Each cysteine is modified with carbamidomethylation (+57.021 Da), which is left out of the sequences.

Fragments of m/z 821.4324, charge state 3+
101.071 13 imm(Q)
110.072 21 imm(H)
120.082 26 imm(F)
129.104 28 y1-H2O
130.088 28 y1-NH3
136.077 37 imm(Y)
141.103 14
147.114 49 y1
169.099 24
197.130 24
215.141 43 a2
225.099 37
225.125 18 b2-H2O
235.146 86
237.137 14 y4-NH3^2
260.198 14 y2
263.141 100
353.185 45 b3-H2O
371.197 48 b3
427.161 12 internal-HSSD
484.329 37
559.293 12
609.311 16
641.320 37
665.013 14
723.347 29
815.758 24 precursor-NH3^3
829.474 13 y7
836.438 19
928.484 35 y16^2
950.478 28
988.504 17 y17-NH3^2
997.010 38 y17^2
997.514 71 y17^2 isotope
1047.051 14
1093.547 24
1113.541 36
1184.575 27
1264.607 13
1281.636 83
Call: EIQVHSSDVFYATRPLEETIK - probable, 90%
Modified residues: none
Elemental formula: C110H172N28O36
Calculated mass: 2461.2489 Da
Share of listed intensity explained: 47%
Observed mass: 2461.275 Da

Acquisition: Digestion of the proteins employed trypsin. Recorded with HCD fragmentation (instrument: Orbitrap Fusion Lumos).